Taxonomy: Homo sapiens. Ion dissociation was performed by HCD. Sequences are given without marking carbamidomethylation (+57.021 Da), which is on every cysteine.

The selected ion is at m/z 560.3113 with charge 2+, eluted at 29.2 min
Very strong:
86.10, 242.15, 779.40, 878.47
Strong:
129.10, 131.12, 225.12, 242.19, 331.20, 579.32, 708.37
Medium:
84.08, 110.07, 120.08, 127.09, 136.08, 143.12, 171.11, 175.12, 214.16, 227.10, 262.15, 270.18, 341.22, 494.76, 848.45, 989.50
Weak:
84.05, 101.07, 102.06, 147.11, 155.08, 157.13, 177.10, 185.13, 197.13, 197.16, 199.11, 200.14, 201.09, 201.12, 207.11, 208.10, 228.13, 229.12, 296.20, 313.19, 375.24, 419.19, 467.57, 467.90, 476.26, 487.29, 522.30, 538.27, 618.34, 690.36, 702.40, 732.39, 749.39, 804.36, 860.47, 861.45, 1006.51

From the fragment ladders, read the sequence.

Precursor: m/z 560.3113; charge: 2+; neutral mass: 1118.608 Da.

y series | from C-terminus | start H2O + H+ (19.018):
y1 175.12: +156.10 = R
y2 262.15: +87.03 = S
y3 375.24: +113.09 = L/I
y4 522.30: +147.06 = F
y5 579.32: +57.02 = G
y6 708.37: +129.05 = E
y7 779.40: +71.03 = A
y8 878.47: +99.07 = V
Remainder from the last y ion to MH+: 241.15 = maybe L/I + Q; order not shown

The b-ion series, read from the N-terminus, with a start of 1.007 (one proton):
b2 242.15: +241.14 = maybe L/I + Q; order not shown
b3 341.22: +99.07 = V

Partial sequence: <gap 241.14>VAEGFLSR. I and L are not distinguished.

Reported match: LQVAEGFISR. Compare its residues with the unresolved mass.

The gap of 241.14 is LQ, calculated 241.143.
Its calculated mass is 1118.608 Da, and the precursor gives 1118.608.

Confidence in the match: firm, 99%
Marked peaks: Imm-E-H2O 84.05, Imm-L/I 86.10, Imm-Q 101.07, Imm-E 102.06, Imm-F 120.08, int VA-CO 143.12, int VA 171.11, y1 175.12, int QV-CO 200.14, int AE 201.09, int IS 201.12, a2 214.16, b2-NH3 225.12, int QV 228.13, b2 242.15, y2 262.15, b3 341.22, y3 375.24, y9-H2O^2 494.76, y4 522.30, y5 579.32, y6-H2O 690.36, y6 708.37, y7 779.40, y8-H2O 860.47, y8-NH3 861.45, y8 878.47, y9-NH3 989.50